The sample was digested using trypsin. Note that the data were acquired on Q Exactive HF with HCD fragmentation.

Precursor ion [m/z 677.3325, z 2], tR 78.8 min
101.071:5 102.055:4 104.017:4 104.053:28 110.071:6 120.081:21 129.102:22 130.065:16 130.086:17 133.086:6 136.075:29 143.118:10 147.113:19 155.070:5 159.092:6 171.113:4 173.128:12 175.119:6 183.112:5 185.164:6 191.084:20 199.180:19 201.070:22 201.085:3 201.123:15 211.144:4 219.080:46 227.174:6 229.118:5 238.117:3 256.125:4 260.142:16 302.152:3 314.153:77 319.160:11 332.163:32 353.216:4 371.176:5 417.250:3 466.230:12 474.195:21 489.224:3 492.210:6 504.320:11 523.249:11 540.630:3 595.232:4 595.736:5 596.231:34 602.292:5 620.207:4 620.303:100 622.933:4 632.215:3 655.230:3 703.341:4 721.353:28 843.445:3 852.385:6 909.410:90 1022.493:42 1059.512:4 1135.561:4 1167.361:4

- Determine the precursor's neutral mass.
  1352.650 Da, from (m/z − 1.00728) × 2.

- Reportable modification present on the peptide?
  None.

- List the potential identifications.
  MSILGMTPGFGDK (99%)

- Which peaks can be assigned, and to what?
  - 104.053: immonium M
- 120.081: immonium F
- 129.102: y1-H2O
- 130.086: y1-NH3
- 143.118: internal-LG-CO
- 147.113: y1
- 171.113: internal-LG
- 173.128: internal-SI-CO
- 183.112: internal-SI-H2O
- 191.084: a2
- 199.180: internal-IL-CO
- 201.070: b2-H2O
- 201.123: internal-SI
- 219.080: b2
- 227.174: internal-IL
- 302.152: internal-LGM
- 314.153: b3-H2O
- 319.160: y3
- 332.163: b3
- 466.230: y4
- 474.195: internal-PGFGD
- 523.249: y5
- 602.292: y6-H2O
- 620.303: y6
- 703.341: y7-H2O
- 721.353: y7
- 852.385: y8
- 909.410: y9
- 1022.493: y10

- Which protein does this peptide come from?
  Glutamate dehydrogenase 1, mitochondrial (GLUD1, P00367), residues 290 to 302.